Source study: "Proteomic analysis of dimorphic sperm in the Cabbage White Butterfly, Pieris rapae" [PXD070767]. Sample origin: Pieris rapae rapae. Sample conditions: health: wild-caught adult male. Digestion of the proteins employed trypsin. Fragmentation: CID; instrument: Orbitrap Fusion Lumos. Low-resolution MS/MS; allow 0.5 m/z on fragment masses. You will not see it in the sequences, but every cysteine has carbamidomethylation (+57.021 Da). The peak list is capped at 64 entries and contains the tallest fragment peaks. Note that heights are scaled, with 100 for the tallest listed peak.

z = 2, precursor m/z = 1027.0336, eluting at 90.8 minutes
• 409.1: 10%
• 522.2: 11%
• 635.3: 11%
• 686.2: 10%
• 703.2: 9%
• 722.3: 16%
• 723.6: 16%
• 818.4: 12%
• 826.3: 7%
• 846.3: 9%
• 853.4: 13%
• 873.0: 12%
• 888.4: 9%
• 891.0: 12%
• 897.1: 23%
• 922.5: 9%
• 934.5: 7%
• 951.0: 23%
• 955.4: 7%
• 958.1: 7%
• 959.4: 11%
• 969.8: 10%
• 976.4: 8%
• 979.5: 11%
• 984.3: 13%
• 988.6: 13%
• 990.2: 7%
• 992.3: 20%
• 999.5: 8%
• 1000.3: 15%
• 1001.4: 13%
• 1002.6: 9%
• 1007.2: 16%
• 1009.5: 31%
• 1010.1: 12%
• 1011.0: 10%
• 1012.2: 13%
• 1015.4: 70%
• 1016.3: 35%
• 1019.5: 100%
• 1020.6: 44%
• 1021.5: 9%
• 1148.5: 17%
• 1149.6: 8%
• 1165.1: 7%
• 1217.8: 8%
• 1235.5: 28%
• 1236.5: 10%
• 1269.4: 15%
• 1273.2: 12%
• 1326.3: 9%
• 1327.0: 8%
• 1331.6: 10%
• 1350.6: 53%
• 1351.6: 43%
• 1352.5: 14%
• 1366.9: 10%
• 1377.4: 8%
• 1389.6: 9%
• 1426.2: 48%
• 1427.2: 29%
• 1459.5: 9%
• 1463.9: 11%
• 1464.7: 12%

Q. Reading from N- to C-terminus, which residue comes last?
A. Arginine, symbol R.

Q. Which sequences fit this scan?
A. FLSQNIDSEPSLSILYAR (0.99)

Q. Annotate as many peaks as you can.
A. 409.1 y3; 522.2 y4; 635.3 y5; 722.3 y6; 922.5 y8; 1019.5 y9; 1148.5 y10; 1235.5 y11; 1350.6 y12; 853.4 y15²⁺; 897.1 y16²⁺; 703.2 b6; 818.4 b7; 1331.6 b12; 1217.8 y11-H2O; 686.2 b6-NH3; 888.4 b8-NH3; 1020.6 y9 M+1; 1149.6 y10 M+1; 1236.5 y11 M+1; 1351.6 y12 M+1

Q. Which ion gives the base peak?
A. The peak at m/z 1019.5 comes from y9, that is, the last 9 residues (PSLSILYAR), charge 1+.

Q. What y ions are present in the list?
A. y3, y4, y5, y6, y8, y9, y10, y11, y12, y15 and y16.

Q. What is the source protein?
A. Uncharacterized protein (PIBRA_LOCUS11083, A0A9P0TT84, Pieris brassicae), residues 26 to 43.